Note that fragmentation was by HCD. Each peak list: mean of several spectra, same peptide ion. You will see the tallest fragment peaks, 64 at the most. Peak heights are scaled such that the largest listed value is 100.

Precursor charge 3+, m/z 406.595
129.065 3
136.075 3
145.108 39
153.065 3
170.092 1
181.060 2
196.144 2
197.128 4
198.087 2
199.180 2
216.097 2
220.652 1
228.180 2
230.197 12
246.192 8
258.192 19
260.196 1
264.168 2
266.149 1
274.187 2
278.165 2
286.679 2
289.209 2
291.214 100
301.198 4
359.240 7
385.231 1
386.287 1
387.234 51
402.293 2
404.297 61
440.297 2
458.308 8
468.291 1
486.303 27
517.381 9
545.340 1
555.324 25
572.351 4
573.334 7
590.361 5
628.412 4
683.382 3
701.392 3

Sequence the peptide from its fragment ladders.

The precursor m/z of 406.595 at charge 3+ translates to a neutral mass of 1216.763 Da.

Here is the y series, read from the C-terminus and starting from water plus a proton (19.018):
y1 291.214: +272.196 = K(+144.10)
y2 404.297: +113.083 = L/I
y3 517.381: +113.084 = L/I
How far from the last y ion to MH+? 700.39 = a gap, left open

Take a proton (1.007) as the start and read the b series from the N-terminus:
b1 258.192: +257.185 = L/I with the terminal +144.10
b2 387.234: +129.042 = E
b3 486.303: +99.069 = V
b4 573.334: +87.031 = S
b5 701.392: +128.058 = Q
MH+ less water exceeds the last b ion by 498.37, corresponding to a gap, left open

Record: peptide [iTRAQ4plex]-IEVSQLLK[iTRAQ4plex], matched; mass 1216.763 Da, calculated. Note that the steps do not separate L from I.

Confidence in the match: 0.99
Interpreted peaks:
| m/z | ion |
|---|---|
| 291.21 | y1 |
| 404.30 | y2 |
| 387.23 | b2 |
| 145.11 | cleaved tag |
| 486.30 | b3 |
| 555.32 | b4-H2O |
| 258.19 | b1 |
| 230.20 | a1 |
| 517.38 | y3 |
| 458.31 | a3 |
| 359.24 | a2 |
| 573.33 | b4 |
| 628.41 | y4-NH3 |
| 683.38 | b5-H2O |
| 701.39 | b5 |
| 216.10 | internal SQ |
| 274.19 | y1-NH3 |
| 198.09 | internal SQ-H2O |
| 468.29 | b3-H2O |
| 545.34 | a4 |
| 386.29 | y2-H2O |